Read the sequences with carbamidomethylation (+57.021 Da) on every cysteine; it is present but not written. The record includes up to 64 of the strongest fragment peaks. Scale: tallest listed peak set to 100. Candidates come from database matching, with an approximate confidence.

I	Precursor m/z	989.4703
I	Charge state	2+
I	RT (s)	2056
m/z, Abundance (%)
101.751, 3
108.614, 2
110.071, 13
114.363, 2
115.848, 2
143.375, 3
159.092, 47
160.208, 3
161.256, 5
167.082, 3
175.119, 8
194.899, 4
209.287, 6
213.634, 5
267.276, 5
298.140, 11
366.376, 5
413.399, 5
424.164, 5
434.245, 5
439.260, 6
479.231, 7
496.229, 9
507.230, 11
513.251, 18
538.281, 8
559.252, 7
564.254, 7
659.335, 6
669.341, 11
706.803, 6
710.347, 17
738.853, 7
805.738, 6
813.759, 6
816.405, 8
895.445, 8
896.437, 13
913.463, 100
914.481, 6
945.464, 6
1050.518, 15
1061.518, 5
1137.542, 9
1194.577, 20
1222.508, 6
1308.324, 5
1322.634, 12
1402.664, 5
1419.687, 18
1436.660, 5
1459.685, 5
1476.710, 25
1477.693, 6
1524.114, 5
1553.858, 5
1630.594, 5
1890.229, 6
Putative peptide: DSLWGPGAGSHPFGVHNSR - confident
Matched intensity: 69%
Precursor neutral mass: 1976.926 Da
Peak labels: 175.119 y1+, 513.251 y4+, 669.341 y6+, 816.405 y7+, 913.463 y8+, 1050.518 y9+, 1137.542 y10+, 1194.577 y11+, 1322.634 y13+, 1419.687 y14+, 710.347 y14++, 1476.710 y15+, 738.853 y15++, 559.252 b5+, 496.229 y4-NH3+, 895.445 y8-H2O+, 896.437 y8-NH3+, 1402.664 y14-NH3+, 1459.685 y15-NH3+, 298.140 b3-H2O+, 507.230 PGAGSH internal, 110.071 Imm-H, 159.092 Imm-W

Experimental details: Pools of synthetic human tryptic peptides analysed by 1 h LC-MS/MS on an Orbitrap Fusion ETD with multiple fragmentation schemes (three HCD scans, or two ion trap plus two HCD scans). Fragmentation type: HCD. Sample: chemically synthesised peptides.